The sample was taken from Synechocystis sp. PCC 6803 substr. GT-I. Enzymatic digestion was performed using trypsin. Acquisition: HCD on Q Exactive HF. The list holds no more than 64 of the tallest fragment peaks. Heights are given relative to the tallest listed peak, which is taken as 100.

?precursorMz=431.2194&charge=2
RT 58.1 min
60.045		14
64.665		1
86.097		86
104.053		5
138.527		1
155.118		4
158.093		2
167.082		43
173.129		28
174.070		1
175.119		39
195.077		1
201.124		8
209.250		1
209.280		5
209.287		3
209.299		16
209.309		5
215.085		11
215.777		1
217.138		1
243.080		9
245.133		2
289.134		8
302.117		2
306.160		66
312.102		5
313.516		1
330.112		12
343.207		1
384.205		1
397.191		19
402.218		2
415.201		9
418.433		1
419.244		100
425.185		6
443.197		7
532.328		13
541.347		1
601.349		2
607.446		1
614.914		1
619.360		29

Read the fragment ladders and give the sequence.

With a charge of 2+, the precursor at m/z 431.2194 amounts to 860.424 Da as a neutral molecule.

y ions, from the C-terminus, starting at water plus a proton (19.018):
y1 175.119: +156.101 = R
y2 306.160: +131.041 = M
y3 419.244: +113.084 = L/I
y4 532.328: +113.084 = L/I
y5 619.360: +87.032 = S
Beyond the last y ion, up to the whole peptide (MH+): 242.07 = a gap (residues unknown)

b series, read from the N-terminus, beginning at a proton (1.007):
b(n) 243.080: +242.073 = a gap (residues unknown)
b(n) 330.112: +87.032 = S
b(n) 443.197: +113.085 = L/I
Final b -> MH+ less water: 400.22 = a gap (residues unknown)

Partial sequence: [242.073]SLLMR. L stands for leucine or isoleucine, which have the same mass.

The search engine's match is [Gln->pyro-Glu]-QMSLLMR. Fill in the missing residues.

[Gln->pyro-Glu]-QM accounts for the 242.073 gap (calc. 242.073).
Total: 860.425 Da calculated, 860.424 Da from the precursor.

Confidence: 99%
Peak identities: imm. S (60.045) | imm. L/I (86.097) | imm. M (104.053) | y1-NH3 (158.093) | int. SL-CO (173.129) | y1 (175.119) | int. SL (201.124) | a2 (215.085) | int. LM-CO (217.138) | b2 (243.080) | int. LM (245.133) | y2-NH3 (289.134) | a3 (302.117) | y2 (306.160) | b3-H2O (312.102) | b3 (330.112) | y3-NH3 (402.218) | a4 (415.201) | y3 (419.244) | b4-H2O (425.185) | b4 (443.197) | y4 (532.328) | y5-H2O (601.349) | y5 (619.360)